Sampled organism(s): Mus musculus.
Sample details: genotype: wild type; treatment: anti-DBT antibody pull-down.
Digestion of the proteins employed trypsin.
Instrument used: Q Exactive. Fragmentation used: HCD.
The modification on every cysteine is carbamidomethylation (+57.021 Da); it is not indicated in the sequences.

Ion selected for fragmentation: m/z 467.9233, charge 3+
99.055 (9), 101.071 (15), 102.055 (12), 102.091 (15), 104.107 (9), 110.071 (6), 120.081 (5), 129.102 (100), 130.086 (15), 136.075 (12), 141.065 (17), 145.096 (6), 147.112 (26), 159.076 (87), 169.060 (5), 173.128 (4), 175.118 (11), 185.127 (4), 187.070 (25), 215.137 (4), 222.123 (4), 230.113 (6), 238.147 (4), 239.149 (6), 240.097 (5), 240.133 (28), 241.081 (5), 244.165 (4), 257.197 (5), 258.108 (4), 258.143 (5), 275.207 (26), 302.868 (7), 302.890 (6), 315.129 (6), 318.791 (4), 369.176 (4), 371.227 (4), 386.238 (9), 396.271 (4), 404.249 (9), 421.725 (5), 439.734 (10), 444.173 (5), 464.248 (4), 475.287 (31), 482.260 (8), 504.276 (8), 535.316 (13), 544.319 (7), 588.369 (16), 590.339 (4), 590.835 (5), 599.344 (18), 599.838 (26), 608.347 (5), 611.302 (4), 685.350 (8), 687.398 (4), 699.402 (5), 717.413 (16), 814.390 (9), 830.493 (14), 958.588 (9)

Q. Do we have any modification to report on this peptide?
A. No, none to report.

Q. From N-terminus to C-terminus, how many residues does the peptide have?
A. The peptide has 12 residues.

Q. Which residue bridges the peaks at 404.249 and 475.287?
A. Gap 71.038: alanine (A), residue mass 71.037.

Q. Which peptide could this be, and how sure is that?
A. DAQEKLELAEKK
Confidence: secure

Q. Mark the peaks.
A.
* 147.112 = y1
* 275.207 = y2
* 404.249 = y3
* 475.287 = y4
* 238.147 = y4²⁺
* 588.369 = y5
* 717.413 = y6
* 830.493 = y7
* 958.588 = y8
* 544.319 = y9²⁺
* 608.347 = y10²⁺
* 187.070 = b2
* 315.129 = b3
* 444.173 = b4
* 685.350 = b6
* 814.390 = b7
* 129.102 = y1-H2O
* 130.086 = y1-NH3
* 257.197 = y2-H2O
* 386.238 = y3-H2O
* 699.402 = y6-H2O
* 535.316 = y9-H2O²⁺
* 599.344 = y10-H2O²⁺
* 599.838 = y10-NH3²⁺
* 169.060 = b2-H2O
* 159.076 = a2
* 185.127 = int LA
* 230.113 = int QE-CO
* 240.097 = int QE-H2O
* 240.133 = int EK-H2O
* 258.108 = int QE
* 258.143 = int EK
* 371.227 = int EKL
* 101.071 = immonium Q
* 102.055 = immonium E